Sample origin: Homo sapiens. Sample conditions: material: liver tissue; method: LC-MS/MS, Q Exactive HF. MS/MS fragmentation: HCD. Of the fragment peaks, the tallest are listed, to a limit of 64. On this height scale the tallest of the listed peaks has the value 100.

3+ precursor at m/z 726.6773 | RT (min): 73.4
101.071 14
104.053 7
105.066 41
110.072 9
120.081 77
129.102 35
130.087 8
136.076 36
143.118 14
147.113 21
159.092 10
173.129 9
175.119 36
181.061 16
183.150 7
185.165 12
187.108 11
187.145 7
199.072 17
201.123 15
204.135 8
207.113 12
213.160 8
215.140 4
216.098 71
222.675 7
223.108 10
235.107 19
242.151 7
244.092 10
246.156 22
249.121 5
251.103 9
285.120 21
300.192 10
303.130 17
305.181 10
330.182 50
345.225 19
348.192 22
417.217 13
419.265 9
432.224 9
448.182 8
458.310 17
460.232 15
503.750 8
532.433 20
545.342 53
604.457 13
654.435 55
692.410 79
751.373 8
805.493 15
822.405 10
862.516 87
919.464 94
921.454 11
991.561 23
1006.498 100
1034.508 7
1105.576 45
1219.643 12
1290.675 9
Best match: SQSYSSTM[Oxidation]ANNEGLFSLVAR
Probability correct: 99%
Modified residues: oxidation on M8
Molecular formula: C91H144N26O34S
Intensity explained: 56%
Bonds covered: 13 of 19
Measured neutral mass: 2177.010 Da
Order not fixed by the main ion series: S1-Q2, Y4-M8
Identified fragments: 101.071 (imm Q) | 104.053 (imm M) | 120.081 (imm F) | 136.076 (imm Y) | 173.129 (SL-CO internal) | 175.119 (y1) | 185.165 (LV-CO internal) | 199.072 (b2-NH3) | 201.123 (SL internal) | 207.113 (FS-CO internal) | 213.160 (LV internal) | 216.098 (b2) | 223.108 (SY-CO internal) | 235.107 (FS internal) | 244.092 (NE internal) | 246.156 (y2) | 251.103 (SY internal) | 285.120 (b3-H2O) | 300.192 (SLV internal) | 303.130 (b3) | 330.182 (LFS-H2O internal) | 345.225 (y3) | 348.192 (LFS internal) | 448.182 (b4-H2O) | 458.310 (y4) | 545.342 (y5) | 692.410 (y6) | 805.493 (y7) | 862.516 (y8) | 991.561 (y9) | 1219.643 (y11) | 1290.675 (y12)